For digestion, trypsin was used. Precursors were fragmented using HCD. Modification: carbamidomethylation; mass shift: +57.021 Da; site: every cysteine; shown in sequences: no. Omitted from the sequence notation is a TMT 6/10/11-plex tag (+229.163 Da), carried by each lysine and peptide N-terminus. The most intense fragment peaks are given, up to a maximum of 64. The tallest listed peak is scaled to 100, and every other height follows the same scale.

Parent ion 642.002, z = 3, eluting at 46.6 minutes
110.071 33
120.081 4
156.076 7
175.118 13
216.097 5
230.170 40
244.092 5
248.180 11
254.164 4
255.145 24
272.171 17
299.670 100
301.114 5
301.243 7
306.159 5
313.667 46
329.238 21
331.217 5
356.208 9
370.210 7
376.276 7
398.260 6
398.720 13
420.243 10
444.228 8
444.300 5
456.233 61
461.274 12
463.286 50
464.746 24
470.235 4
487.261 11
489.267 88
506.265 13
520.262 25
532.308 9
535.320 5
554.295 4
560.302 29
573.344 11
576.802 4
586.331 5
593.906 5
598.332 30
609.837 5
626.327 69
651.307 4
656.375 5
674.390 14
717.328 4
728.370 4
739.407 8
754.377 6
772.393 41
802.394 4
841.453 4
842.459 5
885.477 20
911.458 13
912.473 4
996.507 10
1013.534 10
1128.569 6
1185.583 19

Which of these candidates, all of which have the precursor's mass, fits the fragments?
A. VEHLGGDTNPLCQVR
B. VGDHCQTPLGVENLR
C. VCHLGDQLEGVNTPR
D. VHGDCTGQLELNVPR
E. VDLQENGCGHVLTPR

(C)

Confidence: very high
Annotated peaks:
y1+ +R: 175.118
y2+ +P: 272.171
y4+ +NT: 487.261
y5+ +V: 586.331
y7+ +EG: 772.393
y8+ +L: 885.477
y9+ +Q: 1013.534
y10+ +D: 1128.569
y11+ +G: 1185.583
b1+ +V: 329.238
b2+ +C: 489.267
b3+ +H: 626.327
b3++: 313.667
b4+ +L: 739.407
b4++: 370.210
b5++ +G: 398.720
b6+ +D: 911.458
b6++: 456.233
b7++ +Q: 520.262
b8++ +L: 576.802
y2-NH3+: 255.145
y4-NH3+: 470.235
y7-H2O+: 754.377
y9-NH3+: 996.507
a1+: 301.243
a2+: 461.274
a3+: 598.332
int NT: 216.097
int DQ: 244.092
int GDQ: 301.114
imm(H): 110.071
whole tag: 230.170